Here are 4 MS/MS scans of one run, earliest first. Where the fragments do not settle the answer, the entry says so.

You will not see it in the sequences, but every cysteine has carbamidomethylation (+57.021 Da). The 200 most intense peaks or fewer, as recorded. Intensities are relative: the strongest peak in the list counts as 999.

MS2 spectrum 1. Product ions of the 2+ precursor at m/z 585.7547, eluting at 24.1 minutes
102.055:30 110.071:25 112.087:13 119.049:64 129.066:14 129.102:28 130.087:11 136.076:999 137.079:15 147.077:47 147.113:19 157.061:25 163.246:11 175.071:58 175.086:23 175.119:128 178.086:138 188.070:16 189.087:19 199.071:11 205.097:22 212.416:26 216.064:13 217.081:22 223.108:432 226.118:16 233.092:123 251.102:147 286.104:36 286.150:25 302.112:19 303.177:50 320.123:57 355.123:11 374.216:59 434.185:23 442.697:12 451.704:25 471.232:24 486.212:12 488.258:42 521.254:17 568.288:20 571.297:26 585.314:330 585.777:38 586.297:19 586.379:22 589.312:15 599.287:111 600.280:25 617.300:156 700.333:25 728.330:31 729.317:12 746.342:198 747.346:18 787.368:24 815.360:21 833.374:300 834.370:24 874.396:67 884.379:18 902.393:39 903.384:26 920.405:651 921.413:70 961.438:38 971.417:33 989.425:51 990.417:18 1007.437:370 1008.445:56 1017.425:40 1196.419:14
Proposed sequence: YSSSET(+27.99)NAQR
Probability correct: 0.90
Bonds covered: 9 of 9; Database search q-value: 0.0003; Protein: Carnitine O-palmitoyltransferase 1, muscle isoform (Cpt1b, Q924X2)
Interpreted peaks:
102.055  imm(E)
112.087  imm(R-NH3)
136.076  imm(Y)
137.079  imm(Y) isotope
147.077  int SS-CO
157.061  int SS-H2O
175.071  int SS
175.119  y1+
189.087  int SE-CO
199.071  int SE-H2O
217.081  int SE
223.108  a2+
233.092  b2-H2O+
251.102  b2+
286.150  y2-NH3+
303.177  y2+
320.123  b3-H2O+
374.216  y3+
451.704  y8-H2O++
471.232  y4-NH3+
488.258  y4+
599.287  y5-H2O+
617.300  y5+
728.330  y6-H2O+
729.317  y6-NH3+
746.342  y6+
747.346  y6+ isotope
815.360  y7-H2O+
833.374  y7+
902.393  y8-H2O+
903.384  y8-NH3+
920.405  y8+
921.413  y8+ isotope
989.425  y9-H2O+
1007.437  y9+
1008.445  y9+ isotope

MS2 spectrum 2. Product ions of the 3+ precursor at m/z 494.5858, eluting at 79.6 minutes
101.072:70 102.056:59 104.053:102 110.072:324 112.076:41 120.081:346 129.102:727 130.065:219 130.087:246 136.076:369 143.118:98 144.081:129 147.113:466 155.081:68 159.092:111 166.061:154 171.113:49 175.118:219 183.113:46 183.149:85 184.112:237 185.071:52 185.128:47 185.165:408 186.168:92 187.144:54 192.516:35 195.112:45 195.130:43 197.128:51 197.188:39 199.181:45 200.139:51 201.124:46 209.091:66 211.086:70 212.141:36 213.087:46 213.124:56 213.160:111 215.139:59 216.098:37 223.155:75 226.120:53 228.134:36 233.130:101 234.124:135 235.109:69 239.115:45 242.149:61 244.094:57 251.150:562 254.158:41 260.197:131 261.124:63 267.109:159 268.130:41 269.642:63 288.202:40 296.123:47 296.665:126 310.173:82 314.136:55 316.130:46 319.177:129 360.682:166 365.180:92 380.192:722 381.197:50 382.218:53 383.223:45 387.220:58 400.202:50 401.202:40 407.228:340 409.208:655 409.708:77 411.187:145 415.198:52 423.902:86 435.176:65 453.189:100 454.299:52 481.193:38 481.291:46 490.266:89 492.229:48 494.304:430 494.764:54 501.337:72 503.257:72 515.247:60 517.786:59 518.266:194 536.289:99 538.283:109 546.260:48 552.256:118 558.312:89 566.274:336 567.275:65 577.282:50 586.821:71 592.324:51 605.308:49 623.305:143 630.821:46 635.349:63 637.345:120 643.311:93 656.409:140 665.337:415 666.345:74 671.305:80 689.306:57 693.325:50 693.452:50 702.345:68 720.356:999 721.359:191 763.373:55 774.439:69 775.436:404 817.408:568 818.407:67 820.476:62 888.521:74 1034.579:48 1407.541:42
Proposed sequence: IHEWVPPS(+27.99)TPYK
Probability correct: 0.70
Runners-up: IHEWVPPST(+27.99)PYK, probability 0.20
These differ only in where the modification sits.
Protein: NADH dehydrogenase [ubiquinone] 1 alpha subcomplex subunit 12 (Ndufa12, Q7TMF3)
Interpreted peaks (first sequence):
102.056  imm(E)
110.072  imm(H)
129.102  y1-H2O+
130.087  y1-NH3+
136.076  imm(Y)
147.113  y1+
159.092  imm(W)
195.112  int PP
197.128  int VP
213.087  int PS(+27.99)
223.155  a2+
233.130  int PY-CO
239.115  int HE-CO
251.150  b2+
261.124  int PY
267.109  int HE
296.123  int PS(+27.99)T-H2O
310.173  y2+
314.136  int PS(+27.99)T
316.130  int EW
360.682  y6++
380.192  b3+
381.197  b3+ isotope
400.202  y7-H2O++
407.228  y3+
409.208  y7++
409.708  y7++ isotope
411.187  int PPS(+27.99)T
415.198  int EWV
435.176  int HEW-H2O
453.189  int HEW
490.266  y4-H2O+
552.256  int HEWV
566.274  b4+
567.275  b4+ isotope
623.305  y5+
637.345  a5+
665.337  b5+
666.345  b5+ isotope
671.305  int PPS(+27.99)TPY
702.345  y6-H2O+
720.356  y6+
721.359  y6+ isotope
817.408  y7+
818.407  y7+ isotope

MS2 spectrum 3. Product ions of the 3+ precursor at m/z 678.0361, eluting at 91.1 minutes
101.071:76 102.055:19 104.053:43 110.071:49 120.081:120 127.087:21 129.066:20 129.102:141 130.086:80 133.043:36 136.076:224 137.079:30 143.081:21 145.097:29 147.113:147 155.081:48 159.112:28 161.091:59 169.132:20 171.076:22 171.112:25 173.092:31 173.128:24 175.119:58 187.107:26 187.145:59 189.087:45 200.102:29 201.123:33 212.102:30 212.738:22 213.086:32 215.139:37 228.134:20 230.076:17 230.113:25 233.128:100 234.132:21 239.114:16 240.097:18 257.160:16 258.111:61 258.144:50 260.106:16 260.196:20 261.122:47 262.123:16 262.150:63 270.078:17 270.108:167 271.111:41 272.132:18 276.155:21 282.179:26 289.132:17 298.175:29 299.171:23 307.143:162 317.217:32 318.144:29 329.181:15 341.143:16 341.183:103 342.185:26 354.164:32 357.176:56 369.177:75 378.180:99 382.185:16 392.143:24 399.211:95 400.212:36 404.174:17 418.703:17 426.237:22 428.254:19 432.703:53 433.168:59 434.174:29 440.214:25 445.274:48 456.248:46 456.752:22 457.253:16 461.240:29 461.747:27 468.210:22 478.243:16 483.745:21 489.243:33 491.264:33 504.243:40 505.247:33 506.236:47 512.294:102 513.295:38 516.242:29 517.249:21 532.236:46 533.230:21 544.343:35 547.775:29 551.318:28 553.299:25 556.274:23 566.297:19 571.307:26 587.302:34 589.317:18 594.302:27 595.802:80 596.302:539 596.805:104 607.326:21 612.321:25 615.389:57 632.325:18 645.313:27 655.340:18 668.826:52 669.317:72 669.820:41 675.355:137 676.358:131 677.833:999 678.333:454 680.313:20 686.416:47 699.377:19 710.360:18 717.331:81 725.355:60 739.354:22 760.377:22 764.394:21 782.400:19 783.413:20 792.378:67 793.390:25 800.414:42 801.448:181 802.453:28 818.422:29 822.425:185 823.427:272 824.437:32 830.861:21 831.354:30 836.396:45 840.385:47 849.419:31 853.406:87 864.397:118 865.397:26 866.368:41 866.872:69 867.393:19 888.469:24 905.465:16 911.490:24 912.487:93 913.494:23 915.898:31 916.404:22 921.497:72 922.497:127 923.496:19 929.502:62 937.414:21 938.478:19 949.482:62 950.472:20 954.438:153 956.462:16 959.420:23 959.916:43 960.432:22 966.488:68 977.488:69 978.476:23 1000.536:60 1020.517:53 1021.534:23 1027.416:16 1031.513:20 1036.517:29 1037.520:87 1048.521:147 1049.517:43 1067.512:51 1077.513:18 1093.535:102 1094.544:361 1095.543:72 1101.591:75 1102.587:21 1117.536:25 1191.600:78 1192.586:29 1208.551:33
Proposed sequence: TSSVTLQTITAQN(+0.98)AAVQAVK
Probability correct: 0.98
Bonds covered: 13 of 19; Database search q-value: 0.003; Protein: MICOS complex subunit Mic60 (Immt, Q8CAQ8)
Interpreted peaks:
101.071  imm(Q)
129.102  y1-H2O+
130.086  y1-NH3+
147.113  y1+
159.112  y3++
161.091  a2+
171.076  b2-H2O+
189.087  b2+
258.111  b3-H2O+
317.217  y3+
357.176  b4-H2O+
428.254  y4-NH3+
445.274  y4+
544.343  y5+
571.307  b6-H2O+
589.317  b6+
615.389  y6+
686.416  y7+
800.414  b8-H2O+
801.448  y8+
802.453  y8+ isotope
818.422  b8+
912.487  y9-NH3+
913.494  y9-NH3+ isotope
922.497  y18++
929.502  y9+
1000.536  y10+
1101.591  y11+
1102.587  y11+ isotope

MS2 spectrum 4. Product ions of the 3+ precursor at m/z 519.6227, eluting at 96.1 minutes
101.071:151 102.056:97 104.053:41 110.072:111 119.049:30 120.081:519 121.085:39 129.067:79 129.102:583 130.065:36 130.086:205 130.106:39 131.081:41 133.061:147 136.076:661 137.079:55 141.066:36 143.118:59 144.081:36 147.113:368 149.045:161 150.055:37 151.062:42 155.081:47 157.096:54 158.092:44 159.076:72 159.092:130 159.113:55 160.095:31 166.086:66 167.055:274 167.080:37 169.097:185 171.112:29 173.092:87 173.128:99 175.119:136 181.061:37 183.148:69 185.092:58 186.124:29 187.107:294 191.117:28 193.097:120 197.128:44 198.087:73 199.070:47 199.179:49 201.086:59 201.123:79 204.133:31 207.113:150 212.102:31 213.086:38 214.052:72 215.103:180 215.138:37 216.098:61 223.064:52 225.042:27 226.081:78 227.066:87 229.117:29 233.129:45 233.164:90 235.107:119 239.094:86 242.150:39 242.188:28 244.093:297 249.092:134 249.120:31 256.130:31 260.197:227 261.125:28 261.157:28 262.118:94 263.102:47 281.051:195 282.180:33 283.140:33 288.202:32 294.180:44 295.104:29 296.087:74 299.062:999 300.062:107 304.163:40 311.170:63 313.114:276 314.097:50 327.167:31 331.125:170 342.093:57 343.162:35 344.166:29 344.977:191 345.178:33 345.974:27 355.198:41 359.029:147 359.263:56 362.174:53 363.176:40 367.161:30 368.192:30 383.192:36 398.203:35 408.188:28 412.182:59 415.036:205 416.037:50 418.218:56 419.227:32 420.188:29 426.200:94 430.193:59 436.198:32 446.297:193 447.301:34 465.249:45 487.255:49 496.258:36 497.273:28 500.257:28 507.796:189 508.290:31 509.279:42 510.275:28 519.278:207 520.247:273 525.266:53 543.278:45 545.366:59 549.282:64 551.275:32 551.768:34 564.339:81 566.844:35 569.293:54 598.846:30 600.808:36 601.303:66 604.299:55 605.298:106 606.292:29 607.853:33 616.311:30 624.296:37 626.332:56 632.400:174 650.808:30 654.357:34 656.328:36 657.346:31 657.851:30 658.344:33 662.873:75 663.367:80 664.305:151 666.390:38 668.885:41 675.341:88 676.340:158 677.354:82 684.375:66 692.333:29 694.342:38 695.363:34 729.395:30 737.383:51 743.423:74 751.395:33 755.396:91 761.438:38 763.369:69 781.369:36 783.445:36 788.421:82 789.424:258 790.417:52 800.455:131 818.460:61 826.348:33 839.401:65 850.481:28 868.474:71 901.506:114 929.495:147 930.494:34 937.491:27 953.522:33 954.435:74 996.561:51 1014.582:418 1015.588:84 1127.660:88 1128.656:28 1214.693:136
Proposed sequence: VDQSILT(-18.01)GESVSVIK
Probability correct: 0.55
Runners-up: VDQSILTGE(-18.01)SVSVIK, probability 0.30; another sequence or form, probability 0.15
These differ only in where the modification sits.
Interpreted peaks (first sequence):
101.071  imm(Q)
102.056  imm(E)
129.102  y1-H2O+
130.086  y1-NH3+
130.106  y1-H2O+ isotope
147.113  y1+
187.107  a2+
215.103  b2+
215.138  y4-NH3++
242.188  y2-H2O+
260.197  y2+
313.114  int DQS-H2O
331.125  int DQS
343.162  b3+
359.263  y3+
383.192  int LT(-18.01)GE
412.182  b4-H2O+
430.193  b4+
446.297  y4+
447.301  y4+ isotope
507.796  y10++
525.266  b5-H2O+
543.278  b5+
545.366  y5+
564.339  y11++
598.846  y12-H2O++
607.853  y12++
632.400  y6+
662.873  y13-H2O++
663.367  y13-NH3++
729.395  y14++
743.423  y7-H2O+
761.438  y7+
800.455  y8-H2O+
818.460  y8+
901.506  y9+
1014.582  y10+
1015.588  y10+ isotope
1127.660  y11+
1128.656  y11+ isotope
1214.693  y12+

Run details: Taxonomy: Mus musculus. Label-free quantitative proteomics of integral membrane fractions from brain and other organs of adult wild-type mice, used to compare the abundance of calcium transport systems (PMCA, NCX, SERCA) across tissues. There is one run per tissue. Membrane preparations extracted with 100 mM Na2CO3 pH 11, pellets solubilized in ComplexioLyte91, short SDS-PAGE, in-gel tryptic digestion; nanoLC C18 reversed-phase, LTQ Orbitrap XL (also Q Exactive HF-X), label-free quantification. Recorded for this sample: genotype: wild type; material: heart; extract: integral membrane fraction (carbonate-extracted); time: adult. The peptides come from proteins digested with trypsin.